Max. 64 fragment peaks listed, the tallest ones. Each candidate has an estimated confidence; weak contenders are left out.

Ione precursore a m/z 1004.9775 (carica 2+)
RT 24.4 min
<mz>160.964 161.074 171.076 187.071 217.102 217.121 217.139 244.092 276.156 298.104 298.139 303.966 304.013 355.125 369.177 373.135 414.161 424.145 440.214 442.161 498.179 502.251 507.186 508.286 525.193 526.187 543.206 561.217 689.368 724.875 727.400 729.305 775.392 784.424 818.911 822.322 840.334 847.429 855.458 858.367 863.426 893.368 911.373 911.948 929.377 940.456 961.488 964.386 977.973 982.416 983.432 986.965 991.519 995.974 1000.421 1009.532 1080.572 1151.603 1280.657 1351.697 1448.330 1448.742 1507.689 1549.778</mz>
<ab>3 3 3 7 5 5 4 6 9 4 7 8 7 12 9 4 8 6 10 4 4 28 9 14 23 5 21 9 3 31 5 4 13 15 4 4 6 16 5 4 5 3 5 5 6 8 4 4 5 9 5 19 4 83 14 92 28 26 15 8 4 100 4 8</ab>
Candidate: EGEGSTPAEAAPGAGPKPEEK (prob. 99%)
Mods: none; Monoisotopic mass: 2007.9385 Da; Error: +1.0 ppm; Share of listed intensity explained: 81%; Neutral mass: 2007.940 Da
Explained peaks: b2+ at 187.071 | int. GEG at 244.092 | y2+ at 276.156 | b3-H2O+ at 298.104 | int. PAE at 298.139 | b4-H2O+ at 355.125 | int. PAEA at 369.177 | b4+ at 373.135 | int. PAEAA at 440.214 | b5-H2O+ at 442.161 | y4+ at 502.251 | int. PGAGPK at 508.286 | b6-H2O+ at 543.206 | b6+ at 561.217 | y15++ at 724.875 | y6+ at 727.400 | b8+ at 729.305 | y16++ at 775.392 | y7+ at 784.424 | y17++ at 818.911 | b9-H2O+ at 840.334 | y18++ at 847.429 | y8+ at 855.458 | b10-H2O+ at 911.373 | y19++ at 911.948 | b10+ at 929.377 | y20++ at 940.456 | b11-H2O+ at 982.416 | y10-H2O+ at 991.519 | p-H2O++ at 995.974 | b11+ at 1000.421 | y10+ at 1009.532 | y11+ at 1080.572 | y12+ at 1151.603 | y13+ at 1280.657 | y14+ at 1351.697 | y15+ at 1448.742 | b17+ at 1507.689 | y16+ at 1549.778

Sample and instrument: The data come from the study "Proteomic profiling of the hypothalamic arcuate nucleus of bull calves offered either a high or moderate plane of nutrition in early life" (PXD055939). Organism: Bos taurus. Recorded for this sample: material: hypothalamic arcuate nucleus. Digestion protease: trypsin. Fragment spectra were generated by HCD and measured on Q Exactive HF.